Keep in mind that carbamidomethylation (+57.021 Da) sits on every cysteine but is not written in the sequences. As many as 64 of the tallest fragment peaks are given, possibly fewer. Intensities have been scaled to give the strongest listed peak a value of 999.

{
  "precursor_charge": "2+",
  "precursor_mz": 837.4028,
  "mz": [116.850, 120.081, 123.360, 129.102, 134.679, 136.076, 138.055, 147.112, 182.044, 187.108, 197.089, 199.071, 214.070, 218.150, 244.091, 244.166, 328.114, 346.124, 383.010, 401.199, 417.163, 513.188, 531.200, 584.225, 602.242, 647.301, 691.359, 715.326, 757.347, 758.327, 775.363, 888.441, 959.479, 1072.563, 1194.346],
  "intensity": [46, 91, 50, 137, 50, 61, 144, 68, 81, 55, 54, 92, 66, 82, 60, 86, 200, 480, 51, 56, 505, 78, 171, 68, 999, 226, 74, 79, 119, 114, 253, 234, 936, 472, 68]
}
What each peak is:
129.102 y_1-H2O
147.112 y_1
199.071 b_2-H2O
218.150 y_2
244.091 internal EN
328.114 b_3-H2O
346.124 b_3
417.163 b_4
513.188 b_5-H2O
531.200 b_5
584.225 b_6-H2O
602.242 b_6
647.301 y_6
715.326 b_7
757.347 y_7-H2O
758.327 y_7-NH3
775.363 y_7
888.441 y_8
959.479 y_9
1072.563 y_10
Leading candidate: [Formyl]-TSEANAIAIQGENEAK (confidence 0.90)
Error: +0.4 ppm; Explained intensity: 84%; Protein's organism: Flavobacterium johnsoniae

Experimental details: The sample was taken from Flavobacterium johnsoniae. Digestion of the proteins employed trypsin. Recorded on Q Exactive Plus. Note that fragments of known charge are reported as if singly charged.